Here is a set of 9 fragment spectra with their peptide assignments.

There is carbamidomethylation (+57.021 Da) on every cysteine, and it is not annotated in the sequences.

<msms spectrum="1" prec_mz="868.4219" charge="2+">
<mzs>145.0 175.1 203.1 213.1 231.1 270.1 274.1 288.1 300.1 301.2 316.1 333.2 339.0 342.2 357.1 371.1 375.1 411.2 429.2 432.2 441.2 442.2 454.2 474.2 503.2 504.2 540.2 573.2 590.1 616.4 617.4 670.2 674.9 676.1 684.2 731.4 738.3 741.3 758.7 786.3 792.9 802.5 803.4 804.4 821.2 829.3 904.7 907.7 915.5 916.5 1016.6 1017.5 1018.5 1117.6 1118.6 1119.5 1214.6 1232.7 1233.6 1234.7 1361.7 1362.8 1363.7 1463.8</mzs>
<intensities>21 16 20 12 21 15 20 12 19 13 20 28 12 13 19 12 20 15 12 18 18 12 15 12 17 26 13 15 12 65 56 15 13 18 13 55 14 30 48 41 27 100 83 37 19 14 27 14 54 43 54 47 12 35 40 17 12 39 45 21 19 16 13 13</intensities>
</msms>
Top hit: SGETEDTTIADLAVGTR
Probability correct: 0.99
Marked peaks:
175.1	y1
333.2	y3
432.2	y4
503.2	y5
616.4	y6
731.4	y7
802.5	y8
915.5	y9
1016.6	y10
1117.6	y11
1232.7	y12
1361.7	y13
145.0	b2
274.1	b3
375.1	b4
504.2	b5
821.2	b8
1233.6	b12
316.1	y3-NH3
1214.6	y12-H2O
357.1	b4-H2O
1234.7	b12+i
1362.8	y13+i

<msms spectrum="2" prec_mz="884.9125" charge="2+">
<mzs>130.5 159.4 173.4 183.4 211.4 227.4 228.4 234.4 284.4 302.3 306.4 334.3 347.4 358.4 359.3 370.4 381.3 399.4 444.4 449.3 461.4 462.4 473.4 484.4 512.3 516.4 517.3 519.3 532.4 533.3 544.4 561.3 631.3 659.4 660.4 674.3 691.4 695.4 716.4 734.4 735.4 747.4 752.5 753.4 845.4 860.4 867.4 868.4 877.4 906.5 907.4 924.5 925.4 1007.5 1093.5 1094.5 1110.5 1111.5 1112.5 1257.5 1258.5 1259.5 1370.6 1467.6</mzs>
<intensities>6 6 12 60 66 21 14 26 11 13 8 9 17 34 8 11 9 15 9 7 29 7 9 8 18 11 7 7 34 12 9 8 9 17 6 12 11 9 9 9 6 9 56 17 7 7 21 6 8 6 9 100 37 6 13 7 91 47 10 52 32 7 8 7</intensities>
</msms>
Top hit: DGEPLFWGDGYANLSK
Probability correct: 0.99
Marked peaks:
234.4	y2
347.4	y3
461.4	y4
532.4	y5
695.4	y6
752.5	y7
867.4	y8
924.5	y9
1110.5	y10
1257.5	y11
1370.6	y12
1467.6	y13
173.4	b2
302.3	b3
399.4	b4
512.3	b5
659.4	b6
845.4	b7
444.4	y4-NH3
906.5	y9-H2O
907.4	y9-NH3
284.4	b3-H2O
381.3	b4-H2O
484.4	a5
631.3	a6
734.4	y7-H2O or y13²⁺
159.4	W immonium
462.4	y4+i
533.3	y5+i
660.4	b6+i
753.4	y7+i
868.4	y8+i
925.4	y9+i
1111.5	y10+i
1258.5	y11+i

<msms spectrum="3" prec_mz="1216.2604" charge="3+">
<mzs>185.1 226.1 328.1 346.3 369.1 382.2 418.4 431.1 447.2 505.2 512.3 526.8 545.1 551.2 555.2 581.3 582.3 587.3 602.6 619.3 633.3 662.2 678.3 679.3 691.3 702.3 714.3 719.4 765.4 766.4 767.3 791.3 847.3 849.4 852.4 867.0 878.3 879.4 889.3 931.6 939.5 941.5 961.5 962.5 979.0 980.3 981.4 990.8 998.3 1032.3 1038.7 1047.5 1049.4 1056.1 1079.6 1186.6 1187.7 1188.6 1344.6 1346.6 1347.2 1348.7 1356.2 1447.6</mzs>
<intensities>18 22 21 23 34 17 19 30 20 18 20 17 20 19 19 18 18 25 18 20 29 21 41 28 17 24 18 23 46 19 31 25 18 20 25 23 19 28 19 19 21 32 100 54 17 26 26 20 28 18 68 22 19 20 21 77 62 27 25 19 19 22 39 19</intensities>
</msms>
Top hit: LVYASSSSVYGNAETFPTPETVCPQPVSPYGITK
Probability correct: 0.90
Marked peaks:
418.4	y4
581.3	y5
678.3	y6
765.4	y7
961.5	y9
1186.6	y11
1346.6	y12
447.2	b4
185.1	a2
767.3	a8
766.4	y7+i
962.5	y9+i
1187.7	y11+i

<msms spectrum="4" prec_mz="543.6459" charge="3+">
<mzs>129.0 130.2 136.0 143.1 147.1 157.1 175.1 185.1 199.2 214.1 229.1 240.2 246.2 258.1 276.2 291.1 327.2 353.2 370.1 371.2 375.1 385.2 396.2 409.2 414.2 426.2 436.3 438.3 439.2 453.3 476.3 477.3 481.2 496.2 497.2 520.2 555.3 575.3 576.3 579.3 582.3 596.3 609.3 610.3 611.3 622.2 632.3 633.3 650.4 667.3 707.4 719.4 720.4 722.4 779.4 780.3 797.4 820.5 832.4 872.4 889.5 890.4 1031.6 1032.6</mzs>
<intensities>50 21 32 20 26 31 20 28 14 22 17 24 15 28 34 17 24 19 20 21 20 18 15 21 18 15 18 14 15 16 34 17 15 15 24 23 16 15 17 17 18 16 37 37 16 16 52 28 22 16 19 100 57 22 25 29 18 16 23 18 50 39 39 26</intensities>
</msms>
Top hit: QKQELLGLSGVTVEK
Probability correct: 0.99
Marked peaks:
147.1	y1
276.2	y2
375.1	y3
476.3	y4
575.3	y5
632.3	y6
719.4	y7
832.4	y8
889.5	y9
385.2	b3
797.4	b7
240.2	b2-NH3
496.2	b4-H2O
497.2	b4-NH3
609.3	b5-H2O
722.4	b6-H2O
779.4	b7-H2O
229.1	a2
129.0	y1-H2O or b2²⁺
258.1	y2-H2O or b4²⁺
633.3	y6+i
720.4	y7+i

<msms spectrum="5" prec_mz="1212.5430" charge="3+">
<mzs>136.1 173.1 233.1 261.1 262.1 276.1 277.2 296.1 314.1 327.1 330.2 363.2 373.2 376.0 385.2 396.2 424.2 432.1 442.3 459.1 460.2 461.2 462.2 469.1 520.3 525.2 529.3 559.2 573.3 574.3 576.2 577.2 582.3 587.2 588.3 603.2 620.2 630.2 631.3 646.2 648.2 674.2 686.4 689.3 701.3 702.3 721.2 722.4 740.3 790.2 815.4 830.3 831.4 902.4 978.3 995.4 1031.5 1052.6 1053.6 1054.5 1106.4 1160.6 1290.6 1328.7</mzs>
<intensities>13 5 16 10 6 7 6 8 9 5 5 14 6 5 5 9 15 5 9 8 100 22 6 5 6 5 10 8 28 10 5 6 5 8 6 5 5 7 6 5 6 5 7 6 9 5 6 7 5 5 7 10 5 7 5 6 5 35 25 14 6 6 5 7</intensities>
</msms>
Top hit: TVDTCAAEFEALTPYYYSTYEEESEILPSEK
Probability correct: 0.90
Marked peaks:
276.1	y2
363.2	y3
460.2	y4
573.3	y5
686.4	y6
815.4	y7
1031.5	y9
1160.6	y10
577.2	b5
648.2	b6
995.4	b9
442.3	y4-H2O
559.2	b5-H2O
630.2	b6-H2O
701.3	b7-H2O
830.3	b8-H2O
1106.4	b10-H2O
1290.6	b12-H2O
173.1	a2
620.2	a6
136.1	Y immonium
461.2	y4+i
574.3	y5+i
831.4	b8-H2O+i

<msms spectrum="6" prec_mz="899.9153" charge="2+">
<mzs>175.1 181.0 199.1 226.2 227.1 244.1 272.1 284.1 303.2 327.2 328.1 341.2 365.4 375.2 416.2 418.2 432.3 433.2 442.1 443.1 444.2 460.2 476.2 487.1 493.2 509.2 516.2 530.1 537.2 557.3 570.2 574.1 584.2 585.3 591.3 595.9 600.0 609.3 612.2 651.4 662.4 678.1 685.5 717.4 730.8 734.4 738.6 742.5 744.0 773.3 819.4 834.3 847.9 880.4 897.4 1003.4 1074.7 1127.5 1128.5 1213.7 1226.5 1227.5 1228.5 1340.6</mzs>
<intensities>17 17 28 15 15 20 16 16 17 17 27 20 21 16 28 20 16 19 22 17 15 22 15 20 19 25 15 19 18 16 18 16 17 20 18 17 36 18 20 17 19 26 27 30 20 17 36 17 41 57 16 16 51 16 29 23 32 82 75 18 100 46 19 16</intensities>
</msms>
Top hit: ESENIVTEYLQACSR
Probability correct: 0.99
Marked peaks:
175.1	y1
493.2	y4
734.4	y6
897.4	y7
1127.5	y9
1226.5	y10
460.2	b4
773.3	b7
244.1	y2-H2O
476.2	y4-NH3
199.1	b2-H2O
328.1	b3-H2O
442.1	b4-H2O
1227.5	y10+i

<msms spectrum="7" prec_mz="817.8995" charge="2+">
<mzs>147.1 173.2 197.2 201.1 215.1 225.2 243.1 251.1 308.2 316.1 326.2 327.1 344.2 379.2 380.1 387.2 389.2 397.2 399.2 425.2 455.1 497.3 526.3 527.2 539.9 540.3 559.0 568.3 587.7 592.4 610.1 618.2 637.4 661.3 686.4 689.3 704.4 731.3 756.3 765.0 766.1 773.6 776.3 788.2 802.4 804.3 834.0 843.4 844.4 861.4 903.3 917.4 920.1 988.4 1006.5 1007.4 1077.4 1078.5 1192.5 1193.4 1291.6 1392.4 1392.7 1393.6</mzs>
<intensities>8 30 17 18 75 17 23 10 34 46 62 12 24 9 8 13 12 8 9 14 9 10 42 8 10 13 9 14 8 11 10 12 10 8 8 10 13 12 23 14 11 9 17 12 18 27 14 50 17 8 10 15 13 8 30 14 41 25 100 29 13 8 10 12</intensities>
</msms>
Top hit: EITVDAYSTEHIEK
Probability correct: 0.99
Marked peaks:
147.1	y1
389.2	y3
526.3	y4
756.3	y6
843.4	y7
1006.5	y8
1077.4	y9
1192.5	y10
1291.6	y11
1392.7	y12
243.1	b2
344.2	b3
988.4	y8-H2O
587.7	y10-H2O²⁺
326.2	b3-H2O
425.2	b4-H2O
540.3	b5-H2O
861.4	b8-H2O
215.1	a2
316.1	a3
527.2	y4+i
844.4	y7+i
1007.4	y8+i
1078.5	y9+i
1193.4	y10+i

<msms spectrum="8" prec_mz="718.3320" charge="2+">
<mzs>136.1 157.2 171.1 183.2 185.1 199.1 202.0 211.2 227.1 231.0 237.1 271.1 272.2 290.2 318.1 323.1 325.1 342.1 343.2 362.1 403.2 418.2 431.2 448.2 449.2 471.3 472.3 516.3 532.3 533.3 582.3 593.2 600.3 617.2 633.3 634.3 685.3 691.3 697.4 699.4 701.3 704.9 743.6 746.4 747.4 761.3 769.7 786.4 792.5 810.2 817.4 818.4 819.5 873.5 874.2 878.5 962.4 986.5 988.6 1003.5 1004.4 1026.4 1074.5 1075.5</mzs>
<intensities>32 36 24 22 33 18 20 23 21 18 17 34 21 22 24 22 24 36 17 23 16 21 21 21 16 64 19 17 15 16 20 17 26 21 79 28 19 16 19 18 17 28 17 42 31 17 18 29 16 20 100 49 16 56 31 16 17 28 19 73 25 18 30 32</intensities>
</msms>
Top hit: SNCAWAIGQLCR
Probability correct: 0.99
Marked peaks:
448.2	y3
633.3	y5
746.4	y6
817.4	y7
1003.5	y8
1074.5	y9
202.0	b2
362.1	b3
318.1	y2-NH3
431.2	y3-NH3
185.1	b2-NH3
634.3	y5+i
818.4	y7+i
1004.4	y8+i

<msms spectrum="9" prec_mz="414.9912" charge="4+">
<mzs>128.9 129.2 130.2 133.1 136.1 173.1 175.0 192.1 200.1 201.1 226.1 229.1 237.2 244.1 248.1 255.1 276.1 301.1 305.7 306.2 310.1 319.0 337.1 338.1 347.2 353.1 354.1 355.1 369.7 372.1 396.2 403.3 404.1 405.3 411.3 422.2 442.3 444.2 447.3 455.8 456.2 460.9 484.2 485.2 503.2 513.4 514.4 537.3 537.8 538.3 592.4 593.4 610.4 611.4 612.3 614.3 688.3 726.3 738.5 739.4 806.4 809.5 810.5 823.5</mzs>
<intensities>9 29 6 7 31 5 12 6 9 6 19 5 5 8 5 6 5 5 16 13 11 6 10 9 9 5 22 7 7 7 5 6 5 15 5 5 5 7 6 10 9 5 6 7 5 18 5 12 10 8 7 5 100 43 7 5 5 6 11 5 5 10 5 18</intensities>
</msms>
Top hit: ENQLVYTAKPPLKR
Probability correct: 0.99
Marked peaks:
175.0	y1
513.4	y4
610.4	y5
305.7	y5²⁺
738.5	y6
369.7	y6²⁺
809.5	y7
405.3	y7²⁺
455.8	y8²⁺
537.3	y9²⁺
244.1	b2
372.1	b3
485.2	b4
592.4	y5-H2O
226.1	b2-H2O
354.1	b3-H2O
136.1	Y immonium
514.4	y4+i
611.4	y5+i
739.4	y6+i
810.5	y7+i

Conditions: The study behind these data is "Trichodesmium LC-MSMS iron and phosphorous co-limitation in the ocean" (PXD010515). Material from Trichodesmium erythraeum IMS101 was analysed. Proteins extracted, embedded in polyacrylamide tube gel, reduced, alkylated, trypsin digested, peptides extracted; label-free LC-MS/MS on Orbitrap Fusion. The proteins underwent trypsin digestion. Tandem mass spectra were obtained on Orbitrap Fusion. Fragment m/z values are accurate only to about 0.5.